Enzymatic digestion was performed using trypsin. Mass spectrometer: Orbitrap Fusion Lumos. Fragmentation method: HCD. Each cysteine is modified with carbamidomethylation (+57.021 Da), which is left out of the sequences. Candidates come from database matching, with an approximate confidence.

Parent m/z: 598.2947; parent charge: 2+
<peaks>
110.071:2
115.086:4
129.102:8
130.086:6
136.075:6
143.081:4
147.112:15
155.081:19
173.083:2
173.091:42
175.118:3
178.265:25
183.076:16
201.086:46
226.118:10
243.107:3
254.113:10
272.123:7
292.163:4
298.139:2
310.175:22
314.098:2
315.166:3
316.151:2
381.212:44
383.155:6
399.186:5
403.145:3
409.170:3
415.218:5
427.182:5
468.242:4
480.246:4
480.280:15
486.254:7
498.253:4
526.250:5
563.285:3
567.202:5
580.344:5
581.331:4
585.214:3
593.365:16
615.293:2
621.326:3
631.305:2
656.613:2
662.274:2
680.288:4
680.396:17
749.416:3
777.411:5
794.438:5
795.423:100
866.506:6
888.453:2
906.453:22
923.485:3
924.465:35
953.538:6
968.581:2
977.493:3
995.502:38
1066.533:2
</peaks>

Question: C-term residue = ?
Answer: K, that is, lysine.

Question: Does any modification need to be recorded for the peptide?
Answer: Yes, namely deamidation on N5.

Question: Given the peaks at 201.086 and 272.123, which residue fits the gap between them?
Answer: A difference of 71.037 is observed; it matches alanine (A), residue mass 71.037.

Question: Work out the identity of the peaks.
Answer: y1 +K = 147.112, y2 +Y = 310.175, y3 +A = 381.212, y4 +V = 480.280, y5 +L = 593.365, y6 +S = 680.396, y7 +N[Deamidated] = 795.423, y8 +E = 924.465, y9 +A = 995.502, y9^2 = 498.253, y10 +A = 1066.533, b2 +EA = 201.086, b3 +A = 272.123, y1-18 = 129.102, y1-17 = 130.086, y2-18 = 292.163, y7-18 = 777.411, y8-18 = 906.453, y9-18 = 977.493, b2-18 = 183.076, b3-18 = 254.113, b4-18 = 383.155, b6-18 = 585.214, a2 = 173.091, int(AA-28) = 115.086, int(AA) = 143.081, int(N[Deamidated]SL-18) = 298.139, int(N[Deamidated]SL) = 316.151, int(AEN[Deamidated]S) = 403.145, int(N[Deamidated]SLV) = 415.218, immonium Y = 136.075

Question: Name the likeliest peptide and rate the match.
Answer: EAAEN[Deamidated]SLVAYK
Assignment confidence: almost certain

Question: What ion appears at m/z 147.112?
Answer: It is y1 at m/z 147.112: the last residue (K), charge 1+.

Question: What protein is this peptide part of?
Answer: 14-3-3 protein epsilon (YWHAE, A0A096P296, Papio anubis), residues 143 to 153.